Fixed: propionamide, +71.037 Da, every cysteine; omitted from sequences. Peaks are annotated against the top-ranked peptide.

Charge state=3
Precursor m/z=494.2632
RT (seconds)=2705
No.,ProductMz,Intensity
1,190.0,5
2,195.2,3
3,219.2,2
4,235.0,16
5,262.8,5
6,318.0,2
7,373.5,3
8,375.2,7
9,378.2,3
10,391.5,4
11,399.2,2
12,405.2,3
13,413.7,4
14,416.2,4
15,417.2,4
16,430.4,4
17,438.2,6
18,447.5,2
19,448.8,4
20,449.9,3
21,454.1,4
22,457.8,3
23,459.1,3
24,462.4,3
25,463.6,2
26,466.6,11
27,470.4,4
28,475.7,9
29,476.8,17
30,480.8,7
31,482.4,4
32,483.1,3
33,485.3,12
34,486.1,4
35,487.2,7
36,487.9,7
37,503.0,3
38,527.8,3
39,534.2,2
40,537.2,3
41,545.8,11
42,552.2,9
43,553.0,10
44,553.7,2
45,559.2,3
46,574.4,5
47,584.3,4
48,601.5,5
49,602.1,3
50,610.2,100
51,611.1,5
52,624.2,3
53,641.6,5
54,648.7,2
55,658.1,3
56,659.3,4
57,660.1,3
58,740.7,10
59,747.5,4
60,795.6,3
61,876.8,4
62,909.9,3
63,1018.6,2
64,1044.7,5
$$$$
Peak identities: 552.2 y9 2+, 610.2 y10 2+ +D, 659.3 y11 2+ +V, 262.8 b2 +YV, 476.8 b4 +DV, 416.2 b7 2+ +KEP, 553.7 b9 2+ +FK, 485.3 y4-H2O, 235.0 a2
Suggested sequence: YVDVKEPFKAER
Reliability: 99%
Precursor error: -3.0 ppm
Share of listed intensity explained: 42%
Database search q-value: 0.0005
Taxon: Eubacterium maltosivorans

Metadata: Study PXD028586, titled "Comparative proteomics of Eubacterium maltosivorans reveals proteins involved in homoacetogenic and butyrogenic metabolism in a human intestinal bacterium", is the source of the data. The origin of the sample is Eubacterium maltosivorans. enzyme=trypsin. How were the spectra acquired? On LTQ Orbitrap, using CID. Fragment m/z values are accurate only to about 0.5.